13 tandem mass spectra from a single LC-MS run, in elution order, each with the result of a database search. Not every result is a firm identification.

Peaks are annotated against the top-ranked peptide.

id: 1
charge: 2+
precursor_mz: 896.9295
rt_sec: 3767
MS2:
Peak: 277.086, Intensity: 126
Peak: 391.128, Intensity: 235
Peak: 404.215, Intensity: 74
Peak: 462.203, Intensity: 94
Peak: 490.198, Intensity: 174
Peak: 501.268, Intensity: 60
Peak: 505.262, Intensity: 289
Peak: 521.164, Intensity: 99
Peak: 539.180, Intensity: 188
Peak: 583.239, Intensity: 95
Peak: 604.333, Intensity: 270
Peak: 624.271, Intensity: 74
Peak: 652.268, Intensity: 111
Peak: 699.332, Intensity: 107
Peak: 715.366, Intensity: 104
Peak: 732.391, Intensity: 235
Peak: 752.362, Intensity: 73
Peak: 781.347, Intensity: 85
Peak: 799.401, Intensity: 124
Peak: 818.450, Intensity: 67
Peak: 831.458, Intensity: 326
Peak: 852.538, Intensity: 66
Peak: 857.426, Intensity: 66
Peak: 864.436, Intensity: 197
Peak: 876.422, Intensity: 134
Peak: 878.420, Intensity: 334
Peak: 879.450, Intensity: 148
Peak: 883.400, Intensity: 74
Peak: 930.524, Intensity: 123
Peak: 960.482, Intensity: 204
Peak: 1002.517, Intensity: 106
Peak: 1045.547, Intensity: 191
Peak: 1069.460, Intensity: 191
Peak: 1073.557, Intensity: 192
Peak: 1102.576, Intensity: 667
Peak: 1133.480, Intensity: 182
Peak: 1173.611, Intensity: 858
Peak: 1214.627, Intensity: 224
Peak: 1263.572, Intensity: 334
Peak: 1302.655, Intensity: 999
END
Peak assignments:
y4	404.215
y5	505.262
y6	604.333
y7	732.391
y8	831.458
y9	930.524
y10	1045.547
y11	1102.576
y12	1173.611
y13	1302.655
b2	277.086
b3	391.128
b4	490.198
y7-NH3	715.366
a4	462.203
Hits:
- M(ox)ENVEAGDVVQVTAEGK at M+1 [very strong, 99%]
Modifications: oxidation on M1; Formula: C73H122N20O30S; Explained intensity: 57%

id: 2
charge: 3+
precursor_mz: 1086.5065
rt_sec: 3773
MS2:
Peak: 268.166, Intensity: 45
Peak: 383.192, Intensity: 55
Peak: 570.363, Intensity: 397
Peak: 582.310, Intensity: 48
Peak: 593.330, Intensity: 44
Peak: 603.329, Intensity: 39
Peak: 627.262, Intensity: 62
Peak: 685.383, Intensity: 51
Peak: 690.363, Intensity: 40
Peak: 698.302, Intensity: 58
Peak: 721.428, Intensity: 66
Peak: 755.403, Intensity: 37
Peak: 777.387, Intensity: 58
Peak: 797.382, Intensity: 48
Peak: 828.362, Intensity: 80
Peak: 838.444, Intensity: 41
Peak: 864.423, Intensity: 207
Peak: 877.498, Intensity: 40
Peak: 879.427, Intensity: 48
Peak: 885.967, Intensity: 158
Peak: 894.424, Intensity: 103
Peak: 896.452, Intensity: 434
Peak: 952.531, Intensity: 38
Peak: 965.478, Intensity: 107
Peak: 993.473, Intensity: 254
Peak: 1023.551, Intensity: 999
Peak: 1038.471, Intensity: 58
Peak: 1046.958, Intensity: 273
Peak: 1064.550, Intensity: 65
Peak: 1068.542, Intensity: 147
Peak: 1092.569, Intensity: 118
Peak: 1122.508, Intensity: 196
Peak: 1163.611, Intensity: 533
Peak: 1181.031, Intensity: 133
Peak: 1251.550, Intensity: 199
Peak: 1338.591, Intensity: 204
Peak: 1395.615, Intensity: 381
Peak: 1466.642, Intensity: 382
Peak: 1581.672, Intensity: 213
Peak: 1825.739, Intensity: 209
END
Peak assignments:
y5	603.329
y6	690.363
y7	777.387
y8	864.423
y9	993.473
y10	1122.508
y11	1251.550
y12	1338.591
y13	1395.615
y13++	698.302
y14	1466.642
y15	1581.672
y17	1825.739
y20++	1046.958
b7	797.382
b8	896.452
b10	1092.569
b11	1163.611
b11++	582.310
b8-NH3	879.427
internal-PVA	268.166
internal-PVAD	383.192
internal-PEVPVA	593.330
internal-PVADED	627.262
Hits:
- NAEQKPEVPVAPVADEDAGSEEESSSHYGVK at M+2 [very strong, 99%]
Modifications: none; Formula: C137H211N37O55; Explained intensity: 62%

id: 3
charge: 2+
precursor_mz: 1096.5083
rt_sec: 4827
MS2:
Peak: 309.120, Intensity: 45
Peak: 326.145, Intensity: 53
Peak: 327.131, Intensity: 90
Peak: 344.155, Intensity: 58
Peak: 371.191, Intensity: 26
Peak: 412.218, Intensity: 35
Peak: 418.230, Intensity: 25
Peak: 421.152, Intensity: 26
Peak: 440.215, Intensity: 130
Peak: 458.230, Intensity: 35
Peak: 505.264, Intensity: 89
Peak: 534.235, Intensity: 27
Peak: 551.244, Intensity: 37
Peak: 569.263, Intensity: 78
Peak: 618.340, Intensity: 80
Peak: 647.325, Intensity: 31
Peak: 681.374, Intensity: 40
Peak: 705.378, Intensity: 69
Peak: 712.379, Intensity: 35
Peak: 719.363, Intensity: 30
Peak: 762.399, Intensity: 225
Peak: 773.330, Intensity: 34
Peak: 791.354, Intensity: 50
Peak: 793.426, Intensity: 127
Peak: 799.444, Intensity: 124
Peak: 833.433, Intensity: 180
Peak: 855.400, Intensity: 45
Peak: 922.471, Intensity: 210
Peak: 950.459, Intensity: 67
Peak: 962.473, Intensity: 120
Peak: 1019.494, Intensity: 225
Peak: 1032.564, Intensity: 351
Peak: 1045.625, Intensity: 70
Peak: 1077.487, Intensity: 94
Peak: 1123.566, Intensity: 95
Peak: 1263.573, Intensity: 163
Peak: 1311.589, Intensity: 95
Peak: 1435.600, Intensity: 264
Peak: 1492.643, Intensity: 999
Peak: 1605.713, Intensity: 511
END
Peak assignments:
y4	418.230
y5	505.264
y6	618.340
y7	705.378
y8	762.399
y9	833.433
y10	962.473
y11	1019.494
y13	1263.573
y15	1435.600
y16	1492.643
y17	1605.713
b3	344.155
b3-H2O	326.145
b3-NH3	327.131
b4-NH3	440.215
b5-NH3	569.263
internal-QLE	371.191
Hits:
- QSQLELGGDDEGEAGSLSGDVK at M+1 [very strong, 99%]
Modifications: none; Formula: C88H143N25O40; Explained intensity: 67%

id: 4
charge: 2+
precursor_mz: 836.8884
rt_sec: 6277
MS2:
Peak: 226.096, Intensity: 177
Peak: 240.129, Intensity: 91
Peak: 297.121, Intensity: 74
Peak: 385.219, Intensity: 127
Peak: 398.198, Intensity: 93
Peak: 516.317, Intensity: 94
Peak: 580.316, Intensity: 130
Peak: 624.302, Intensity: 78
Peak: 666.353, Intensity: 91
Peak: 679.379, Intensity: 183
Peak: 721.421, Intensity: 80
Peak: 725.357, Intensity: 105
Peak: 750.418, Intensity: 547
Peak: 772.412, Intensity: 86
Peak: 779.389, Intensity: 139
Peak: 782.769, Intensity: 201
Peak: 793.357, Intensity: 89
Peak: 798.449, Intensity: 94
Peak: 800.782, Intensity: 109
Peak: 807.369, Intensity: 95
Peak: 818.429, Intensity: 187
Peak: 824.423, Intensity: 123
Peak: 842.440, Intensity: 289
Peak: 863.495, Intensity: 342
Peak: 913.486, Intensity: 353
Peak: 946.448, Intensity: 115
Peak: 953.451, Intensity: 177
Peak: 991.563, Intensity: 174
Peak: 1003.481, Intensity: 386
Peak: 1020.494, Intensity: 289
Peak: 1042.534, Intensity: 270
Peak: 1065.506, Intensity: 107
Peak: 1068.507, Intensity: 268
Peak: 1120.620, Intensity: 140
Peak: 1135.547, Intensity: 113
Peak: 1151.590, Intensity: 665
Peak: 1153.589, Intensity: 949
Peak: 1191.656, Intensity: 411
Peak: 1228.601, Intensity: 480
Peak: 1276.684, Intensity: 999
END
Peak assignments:
y4	516.317
y5	679.379
y6	842.440
y7	913.486
y8	1042.534
y9	1228.601
y3-H2O	385.219
b3-H2O	297.121
Hits:
- ENAEWEAYYLQQK at M+1 [very strong, 98%]
Modifications: none; Formula: C76H106N18O25; Explained intensity: 20%

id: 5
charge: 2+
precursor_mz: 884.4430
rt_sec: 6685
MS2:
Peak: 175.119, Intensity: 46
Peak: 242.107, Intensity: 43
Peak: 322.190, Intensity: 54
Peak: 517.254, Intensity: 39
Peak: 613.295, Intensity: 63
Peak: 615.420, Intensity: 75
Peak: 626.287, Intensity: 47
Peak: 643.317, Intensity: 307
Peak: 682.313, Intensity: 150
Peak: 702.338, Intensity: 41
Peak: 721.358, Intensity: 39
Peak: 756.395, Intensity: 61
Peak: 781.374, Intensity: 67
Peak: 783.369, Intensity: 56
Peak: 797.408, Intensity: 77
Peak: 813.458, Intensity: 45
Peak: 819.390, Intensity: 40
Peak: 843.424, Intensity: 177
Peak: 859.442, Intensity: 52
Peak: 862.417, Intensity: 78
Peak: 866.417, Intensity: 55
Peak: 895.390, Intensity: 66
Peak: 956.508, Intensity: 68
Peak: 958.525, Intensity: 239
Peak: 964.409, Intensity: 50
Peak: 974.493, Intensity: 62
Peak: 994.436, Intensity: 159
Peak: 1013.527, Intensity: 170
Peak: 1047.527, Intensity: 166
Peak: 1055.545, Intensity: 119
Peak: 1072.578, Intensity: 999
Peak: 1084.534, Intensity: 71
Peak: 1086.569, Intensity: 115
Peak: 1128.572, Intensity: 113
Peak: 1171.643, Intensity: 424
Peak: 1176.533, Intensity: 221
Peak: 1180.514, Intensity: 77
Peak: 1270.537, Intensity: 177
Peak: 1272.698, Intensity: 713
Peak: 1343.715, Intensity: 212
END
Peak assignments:
y1	175.119
y5	615.420
y8	958.525
y9	1072.578
y10	1171.643
y11	1272.698
y12	1343.715
y9-NH3	1055.545
Hits:
- YGDSATVNNNDLLTLR at M+2 [strong, 90%]
Modifications: none; Formula: C74H120N22O28; Explained intensity: 48%

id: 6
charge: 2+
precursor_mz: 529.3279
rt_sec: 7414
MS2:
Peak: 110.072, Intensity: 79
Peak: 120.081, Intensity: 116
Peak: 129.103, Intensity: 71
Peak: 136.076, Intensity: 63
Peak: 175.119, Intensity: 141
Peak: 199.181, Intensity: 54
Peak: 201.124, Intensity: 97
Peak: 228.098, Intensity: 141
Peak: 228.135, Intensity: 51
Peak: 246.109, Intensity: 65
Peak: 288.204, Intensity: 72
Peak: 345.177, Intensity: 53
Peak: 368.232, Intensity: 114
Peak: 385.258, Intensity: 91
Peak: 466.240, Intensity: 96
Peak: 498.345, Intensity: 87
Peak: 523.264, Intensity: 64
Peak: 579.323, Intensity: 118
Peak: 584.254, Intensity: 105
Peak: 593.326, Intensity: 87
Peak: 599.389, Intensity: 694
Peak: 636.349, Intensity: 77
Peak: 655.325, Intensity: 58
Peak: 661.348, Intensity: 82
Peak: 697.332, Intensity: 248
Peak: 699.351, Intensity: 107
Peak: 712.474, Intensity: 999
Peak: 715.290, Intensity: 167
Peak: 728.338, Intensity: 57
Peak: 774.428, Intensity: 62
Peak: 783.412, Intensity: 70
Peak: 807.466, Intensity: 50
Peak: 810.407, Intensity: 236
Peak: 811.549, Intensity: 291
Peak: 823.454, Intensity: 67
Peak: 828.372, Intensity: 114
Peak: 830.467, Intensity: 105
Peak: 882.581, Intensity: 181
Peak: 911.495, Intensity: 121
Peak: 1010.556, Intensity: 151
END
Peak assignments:
y1	175.119
y2	288.204
y3	385.258
y4	498.345
y5	599.389
y6	712.474
y7	811.549
y8	882.581
b3	246.109
b4	345.177
y3-NH3	368.232
b3-H2O	228.098
Hits:
- SSAVITLPLR at M+1 [very strong, 99%]
Modifications: none; Formula: C47H85N13O14; Explained intensity: 51%

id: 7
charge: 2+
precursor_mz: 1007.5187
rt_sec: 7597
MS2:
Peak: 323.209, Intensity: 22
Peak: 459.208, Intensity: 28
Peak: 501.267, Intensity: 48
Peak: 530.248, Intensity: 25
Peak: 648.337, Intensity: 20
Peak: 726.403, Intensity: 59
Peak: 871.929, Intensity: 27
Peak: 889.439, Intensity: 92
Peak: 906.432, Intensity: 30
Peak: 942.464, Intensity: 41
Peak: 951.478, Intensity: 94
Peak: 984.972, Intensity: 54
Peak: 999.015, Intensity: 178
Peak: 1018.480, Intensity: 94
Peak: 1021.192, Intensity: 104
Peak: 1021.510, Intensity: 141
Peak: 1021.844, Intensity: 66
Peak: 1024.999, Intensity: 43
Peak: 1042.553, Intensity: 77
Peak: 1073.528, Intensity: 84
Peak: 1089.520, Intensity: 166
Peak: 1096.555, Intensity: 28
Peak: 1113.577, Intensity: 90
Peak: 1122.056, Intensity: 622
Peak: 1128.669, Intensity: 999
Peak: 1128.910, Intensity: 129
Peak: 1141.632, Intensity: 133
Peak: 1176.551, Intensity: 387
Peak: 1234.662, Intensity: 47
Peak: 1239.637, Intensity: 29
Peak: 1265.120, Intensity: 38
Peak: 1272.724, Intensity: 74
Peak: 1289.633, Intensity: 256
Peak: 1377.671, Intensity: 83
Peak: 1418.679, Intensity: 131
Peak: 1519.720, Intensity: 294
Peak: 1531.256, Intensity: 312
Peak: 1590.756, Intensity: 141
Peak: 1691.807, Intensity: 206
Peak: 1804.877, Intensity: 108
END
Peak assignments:
y7	889.439
y8	1018.480
y9	1089.520
y10	1176.551
y11	1289.633
y17-NH3++	942.464
p-NH3++	999.015
Hits:
- IPLTATQLSAESQEIQER [strong, 90%]
Modifications: none; Formula: C85H144N24O32; Explained intensity: 22%

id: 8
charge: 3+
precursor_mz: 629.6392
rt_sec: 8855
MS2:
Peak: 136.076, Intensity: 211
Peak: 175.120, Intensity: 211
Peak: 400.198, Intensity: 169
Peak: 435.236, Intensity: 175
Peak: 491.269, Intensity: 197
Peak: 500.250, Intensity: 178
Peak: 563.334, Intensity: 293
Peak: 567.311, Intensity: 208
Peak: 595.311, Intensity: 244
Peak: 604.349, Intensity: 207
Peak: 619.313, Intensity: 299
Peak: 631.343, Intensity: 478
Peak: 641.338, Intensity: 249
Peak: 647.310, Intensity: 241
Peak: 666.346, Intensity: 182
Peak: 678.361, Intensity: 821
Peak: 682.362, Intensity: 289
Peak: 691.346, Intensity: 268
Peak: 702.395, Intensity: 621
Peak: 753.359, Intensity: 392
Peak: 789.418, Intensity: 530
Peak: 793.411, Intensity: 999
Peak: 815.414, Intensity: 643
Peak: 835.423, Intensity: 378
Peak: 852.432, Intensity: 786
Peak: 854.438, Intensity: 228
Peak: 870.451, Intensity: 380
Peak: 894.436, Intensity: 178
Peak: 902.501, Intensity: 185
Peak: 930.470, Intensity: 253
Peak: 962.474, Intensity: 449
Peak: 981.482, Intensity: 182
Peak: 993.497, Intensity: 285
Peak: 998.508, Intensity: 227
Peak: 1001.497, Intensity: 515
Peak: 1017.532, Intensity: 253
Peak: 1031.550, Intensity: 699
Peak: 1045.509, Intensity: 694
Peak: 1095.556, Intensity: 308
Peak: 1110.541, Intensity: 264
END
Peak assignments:
y1	175.120
y5	563.334
y6	678.361
y7	815.414
y8	1001.497
immonium Y	136.076
Hits:
- AVHAYLDDWHDGLAFR at M+1 [strong, 90%]
Modifications: none; Formula: C87H120N24O24; Explained intensity: 19%

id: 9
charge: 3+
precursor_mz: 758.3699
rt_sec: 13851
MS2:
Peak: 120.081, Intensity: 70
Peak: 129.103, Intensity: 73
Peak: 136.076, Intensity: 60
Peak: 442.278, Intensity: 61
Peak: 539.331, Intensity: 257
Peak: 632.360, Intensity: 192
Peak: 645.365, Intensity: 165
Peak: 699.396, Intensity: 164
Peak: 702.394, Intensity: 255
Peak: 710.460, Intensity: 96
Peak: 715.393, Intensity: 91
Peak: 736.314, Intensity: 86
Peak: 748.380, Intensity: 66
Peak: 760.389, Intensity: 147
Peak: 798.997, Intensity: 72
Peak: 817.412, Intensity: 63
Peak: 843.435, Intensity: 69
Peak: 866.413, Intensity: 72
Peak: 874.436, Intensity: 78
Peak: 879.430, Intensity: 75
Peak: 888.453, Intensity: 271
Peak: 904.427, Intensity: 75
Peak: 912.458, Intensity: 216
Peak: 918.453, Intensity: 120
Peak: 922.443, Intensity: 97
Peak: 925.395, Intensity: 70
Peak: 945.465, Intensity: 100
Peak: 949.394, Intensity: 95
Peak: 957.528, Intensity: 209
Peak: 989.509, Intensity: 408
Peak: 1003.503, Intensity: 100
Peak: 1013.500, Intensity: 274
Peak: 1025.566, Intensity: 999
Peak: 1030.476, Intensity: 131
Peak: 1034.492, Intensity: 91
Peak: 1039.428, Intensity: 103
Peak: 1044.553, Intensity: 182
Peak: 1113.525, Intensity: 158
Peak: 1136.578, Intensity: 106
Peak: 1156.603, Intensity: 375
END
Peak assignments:
y6	736.314
y9	1039.428
b6	632.360
y1-H2O	129.103
y17-H2O++	945.465
b14-NH3++	760.389
immonium F	120.081
Hits:
- HQVPAVPPFFLDSTC(cam)AWDGK at M+1 [very weak, 35%]
- another sequence or form [moderate, 65%]

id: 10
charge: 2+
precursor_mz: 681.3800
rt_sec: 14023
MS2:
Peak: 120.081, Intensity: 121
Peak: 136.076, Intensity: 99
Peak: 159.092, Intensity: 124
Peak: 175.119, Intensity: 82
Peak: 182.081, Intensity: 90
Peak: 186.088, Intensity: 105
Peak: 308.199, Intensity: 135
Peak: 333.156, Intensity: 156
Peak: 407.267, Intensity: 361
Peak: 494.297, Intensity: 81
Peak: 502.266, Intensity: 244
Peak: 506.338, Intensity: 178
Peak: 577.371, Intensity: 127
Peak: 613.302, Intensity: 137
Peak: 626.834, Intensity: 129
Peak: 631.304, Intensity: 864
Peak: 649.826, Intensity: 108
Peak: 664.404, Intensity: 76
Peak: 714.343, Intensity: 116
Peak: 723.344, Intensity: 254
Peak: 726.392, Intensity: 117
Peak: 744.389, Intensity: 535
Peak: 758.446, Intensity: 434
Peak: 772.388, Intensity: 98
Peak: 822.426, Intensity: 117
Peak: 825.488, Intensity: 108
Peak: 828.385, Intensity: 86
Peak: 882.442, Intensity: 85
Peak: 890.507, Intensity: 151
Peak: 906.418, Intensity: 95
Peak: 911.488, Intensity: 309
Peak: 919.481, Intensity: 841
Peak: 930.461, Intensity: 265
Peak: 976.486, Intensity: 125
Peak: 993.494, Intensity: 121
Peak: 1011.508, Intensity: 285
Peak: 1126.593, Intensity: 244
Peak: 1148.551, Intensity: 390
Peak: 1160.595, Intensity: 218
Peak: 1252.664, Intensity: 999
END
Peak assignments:
y1	182.081
y7	758.446
b2	186.088
b3	333.156
immonium F	120.081
immonium Y	136.076
Hits:
- ANFLASPPLVVAY [moderate, 70%]
- another sequence or form [very weak, 30%]

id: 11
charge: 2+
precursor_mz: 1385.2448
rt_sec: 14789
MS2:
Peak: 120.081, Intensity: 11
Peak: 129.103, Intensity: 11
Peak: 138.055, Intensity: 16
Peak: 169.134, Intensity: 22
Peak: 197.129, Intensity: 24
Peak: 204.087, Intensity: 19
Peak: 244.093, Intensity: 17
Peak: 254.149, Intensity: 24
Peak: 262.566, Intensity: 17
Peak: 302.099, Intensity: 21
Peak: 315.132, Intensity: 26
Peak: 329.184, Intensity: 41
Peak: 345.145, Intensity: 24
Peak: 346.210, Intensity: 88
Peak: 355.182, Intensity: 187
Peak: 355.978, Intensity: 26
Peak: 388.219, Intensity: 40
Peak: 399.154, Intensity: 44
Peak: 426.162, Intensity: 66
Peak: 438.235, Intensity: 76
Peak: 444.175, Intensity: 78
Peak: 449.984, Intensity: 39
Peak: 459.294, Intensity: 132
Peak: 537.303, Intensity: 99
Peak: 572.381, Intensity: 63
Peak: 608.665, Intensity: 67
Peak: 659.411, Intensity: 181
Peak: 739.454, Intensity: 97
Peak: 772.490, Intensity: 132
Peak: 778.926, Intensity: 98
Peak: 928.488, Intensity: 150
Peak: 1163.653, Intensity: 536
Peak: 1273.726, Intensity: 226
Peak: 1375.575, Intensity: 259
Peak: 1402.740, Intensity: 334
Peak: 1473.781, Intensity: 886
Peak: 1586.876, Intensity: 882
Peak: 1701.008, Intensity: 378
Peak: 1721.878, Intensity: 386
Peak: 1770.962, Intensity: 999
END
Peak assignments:
y3	346.210
y4	459.294
y5	572.381
y6	659.411
y7	772.490
y12	1402.740
y13	1473.781
y14	1586.876
y16	1770.962
b3	302.099
b5	444.175
y1-H2O	129.103
y3-NH3	329.184
b5-H2O	426.162
internal-PV-CO	169.134
internal-PV	197.129
internal-GDA	244.093
internal-PVG	254.149
internal-GDAA	315.132
Hits:
- EGDAAPVGTTVALLAEKEEDISLIQAK at M+1 [strong, 90%]
Modifications: none; Formula: C120H202N30O44; Explained intensity: 59%

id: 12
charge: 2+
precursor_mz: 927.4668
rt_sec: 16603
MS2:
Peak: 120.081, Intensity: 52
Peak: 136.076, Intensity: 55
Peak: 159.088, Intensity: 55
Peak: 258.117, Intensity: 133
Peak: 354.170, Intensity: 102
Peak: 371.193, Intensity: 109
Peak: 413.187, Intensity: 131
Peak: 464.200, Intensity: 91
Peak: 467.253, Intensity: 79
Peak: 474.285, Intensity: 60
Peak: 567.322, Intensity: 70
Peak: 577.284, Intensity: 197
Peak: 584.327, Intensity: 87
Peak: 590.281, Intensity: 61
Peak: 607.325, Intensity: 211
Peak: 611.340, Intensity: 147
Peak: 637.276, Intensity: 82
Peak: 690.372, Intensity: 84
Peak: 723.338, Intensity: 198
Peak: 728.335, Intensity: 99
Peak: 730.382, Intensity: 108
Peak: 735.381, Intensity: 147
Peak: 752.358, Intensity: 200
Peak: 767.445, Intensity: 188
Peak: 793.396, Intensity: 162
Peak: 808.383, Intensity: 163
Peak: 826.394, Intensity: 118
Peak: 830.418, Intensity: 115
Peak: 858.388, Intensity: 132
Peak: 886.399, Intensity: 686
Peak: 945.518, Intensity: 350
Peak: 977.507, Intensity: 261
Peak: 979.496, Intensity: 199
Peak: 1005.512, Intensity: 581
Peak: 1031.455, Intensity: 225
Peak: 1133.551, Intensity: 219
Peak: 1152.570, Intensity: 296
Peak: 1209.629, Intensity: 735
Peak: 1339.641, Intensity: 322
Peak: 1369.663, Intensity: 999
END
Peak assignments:
y4	464.200
y5	577.284
y6	690.372
y9	945.518
y11	1209.629
y12	1369.663
b3	371.193
b3-NH3	354.170
b4-NH3	467.253
b6-NH3	728.335
immonium Y	136.076
Hits:
- QELLC(cam)TYAALILSDDK at M+1 [moderate, 65%]
- Q(deam)ELLC(cam)TYAALILSDDK [very weak, 25%]
Deamidation and a 13C precursor both add about 1 Da.

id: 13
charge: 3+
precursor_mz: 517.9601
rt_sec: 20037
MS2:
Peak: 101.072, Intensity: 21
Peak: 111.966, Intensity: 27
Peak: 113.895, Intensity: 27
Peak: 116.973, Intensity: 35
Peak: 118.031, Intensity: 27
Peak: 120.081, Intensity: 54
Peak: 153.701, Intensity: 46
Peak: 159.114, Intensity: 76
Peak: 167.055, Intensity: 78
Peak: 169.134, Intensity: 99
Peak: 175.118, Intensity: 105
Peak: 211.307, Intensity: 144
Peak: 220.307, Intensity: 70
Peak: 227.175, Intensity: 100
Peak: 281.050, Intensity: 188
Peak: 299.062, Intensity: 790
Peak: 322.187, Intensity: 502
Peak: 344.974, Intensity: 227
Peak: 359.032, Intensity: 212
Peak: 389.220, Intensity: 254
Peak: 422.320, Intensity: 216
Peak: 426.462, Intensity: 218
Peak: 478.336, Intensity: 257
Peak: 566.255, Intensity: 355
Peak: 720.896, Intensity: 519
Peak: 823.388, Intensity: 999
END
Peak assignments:
y1	175.118
y2	322.187
y4	566.255
y7	823.388
b3	389.220
a1	101.072
internal-LL	227.175
immonium F	120.081
Hits:
- QFLLLLASVEDFR at M+1 [moderate, 75%]
- another sequence or form [very weak, 25%]

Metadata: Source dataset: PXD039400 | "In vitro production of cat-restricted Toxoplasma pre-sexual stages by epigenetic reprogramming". Organisms in this study: Homo sapiens and Toxoplasma gondii RH. Conditions of this sample: strain: RH AP2XII-1 mAID / AP2XI-2 mAID; material: infected human foreskin fibroblast cells; genotype: AP2XII-1 and AP2XI-2 conditional double knockdown (auxin-inducible degron); treatment: indole-3-acetic acid (AP2 depletion); time: 48 h; medium: DMEM with 10% fetal bovine serum. Enzymatic digestion was performed using trypsin. Spectra were acquired on Q Exactive HF.